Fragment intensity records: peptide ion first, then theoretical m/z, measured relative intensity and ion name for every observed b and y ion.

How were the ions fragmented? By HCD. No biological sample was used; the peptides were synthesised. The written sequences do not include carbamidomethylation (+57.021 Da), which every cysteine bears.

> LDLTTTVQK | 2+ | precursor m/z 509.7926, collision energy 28
[
147.113	20 y1
229.118	64 b2
275.171	17 y2
342.202	10 b3
374.240	10 y3
395.737	6 y7 2+
443.250	6 b4
475.287	17 y4
576.335	61 y5
677.383	99 y6
790.467	100 y7
905.494	81 y8
]

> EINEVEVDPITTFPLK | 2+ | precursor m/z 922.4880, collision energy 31
[
147.113	12 y1
243.134	26 b2
260.197	6 y2
357.177	51 b3
357.250	100 y3
458.779	3 y8 2+
486.219	79 b4
504.318	38 y4
585.288	21 b5
605.366	22 y5
706.413	28 y6
714.330	11 b6
813.399	4 b7
819.497	2 y7
916.550	99 y8
928.426	2 b8
1031.577	56 y9
1130.646	45 y10
1259.688	83 y11
1358.757	32 y12
1487.799	8 y13
1601.842	5 y14
]

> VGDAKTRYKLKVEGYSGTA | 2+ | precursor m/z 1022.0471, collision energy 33
[
191.103	10 y2
272.124	23 b3
343.161	17 b4
498.219	7 y5
566.827	9 b10 2+
630.875	13 b11 2+
680.409	24 b12 2+
684.284	15 y7
728.405	12 b7
744.930	38 b13 2+
773.441	28 b14 2+
850.970	8 y15 2+
854.973	100 b15 2+
886.489	59 y16 2+
891.468	13 b8
898.489	73 b16 2+
911.447	23 y9
926.999	40 b17 2+
972.513	15 y18 2+
977.523	44 b18 2+
1019.563	34 b9
1024.531	12 y10
1132.647	26 b10
1260.742	46 b11
1359.811	34 b12
1488.853	22 b13
1572.838	8 y14
]

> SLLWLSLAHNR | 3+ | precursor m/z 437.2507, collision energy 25
[
175.119	5 y1
201.123	85 b2
213.614	3 y3 2+
249.133	5 y4 2+
289.162	9 y2
305.675	6 y5 2+
314.207	12 b3
349.191	30 y6 2+
405.733	59 y7 2+
426.221	21 y3
497.258	36 y4
498.772	88 y8 2+
500.287	7 b4
555.314	100 y9 2+
610.342	20 y5
611.856	2 y10 2+
613.371	1 b5
697.374	89 y6
810.458	70 y7
996.537	2 y8
]

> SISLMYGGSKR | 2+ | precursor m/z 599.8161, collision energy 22
[
175.119	13 y1
201.123	34 b2
288.155	19 b3
399.700	4 y7 2+
401.239	14 b4
447.267	5 y4
456.242	14 y8 2+
499.758	100 y9 2+
504.289	39 y5
532.280	11 b5
556.300	4 y10 2+
667.352	60 y6
695.343	2 b6
798.393	46 y7
911.477	13 y8
998.509	53 y9
1024.513	2 b10
]

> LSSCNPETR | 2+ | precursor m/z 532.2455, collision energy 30
[
175.119	7 y1
201.123	28 b2
251.635	1 y4 2+
276.167	33 y2
308.656	9 y5 2+
388.671	9 y6 2+
405.209	4 y3
432.187	16 y7 2+
475.703	10 y8 2+
502.262	84 y4
562.229	3 b5
616.305	100 y5
776.336	33 y6
788.324	1 b7
863.368	94 y7
950.400	72 y8
]

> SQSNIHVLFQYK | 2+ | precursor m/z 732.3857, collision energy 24
[
147.113	17 y1
216.098	38 b2
303.130	8 b3
310.176	40 y2
417.173	18 b4
438.235	20 y3
467.761	4 y7 2+
513.772	1 b9 2+
524.303	2 y8 2+
530.257	30 b5
577.801	12 b10 2+
581.324	14 y9 2+
585.303	34 y4
624.840	86 y10 2+
659.333	7 b11 2+
667.316	28 b6
688.870	8 y11 2+
698.387	56 y5
766.384	44 b7
797.456	38 y6
879.468	33 b8
934.515	100 y7
1026.537	22 b9
1047.599	16 y8
1154.595	34 b10
1161.641	14 y9
1248.674	49 y10
1317.659	20 b11
]

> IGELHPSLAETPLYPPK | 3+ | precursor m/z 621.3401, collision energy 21
[
147.113	1 y1
171.113	12 b2
244.166	4 y2
300.155	4 b3
341.218	43 y3
357.713	78 y6 2+
367.695	3 b7 2+
408.237	27 y7 2+
424.237	6 b8 2+
459.756	13 b9 2+
472.758	3 y8 2+
504.282	11 y4
508.277	3 y9 2+
524.277	34 b10 2+
550.298	13 b5
574.801	71 b11 2+
617.366	7 y5
623.327	4 b12 2+
656.861	15 y12 2+
679.869	10 b13 2+
714.419	100 y6
725.390	3 y13 2+
734.383	4 b7
761.401	13 b14 2+
781.932	5 y14 2+
815.466	22 y7
846.454	17 y15 2+
847.467	17 b8
874.965	79 y16 2+
918.504	12 b9
944.509	13 y8
1015.546	6 y9
1047.547	19 b10
1148.595	20 b11
1312.715	2 y12
]

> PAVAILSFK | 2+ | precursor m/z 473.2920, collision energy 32
[
147.113	18 y1
169.097	100 b2
268.166	26 b3
294.181	19 y2
339.203	20 b4
381.213	36 y3
452.287	9 b5
494.297	29 y4
565.371	3 b6
607.381	23 y5
652.403	1 b7
678.419	62 y6
777.487	82 y7
848.524	71 y8
]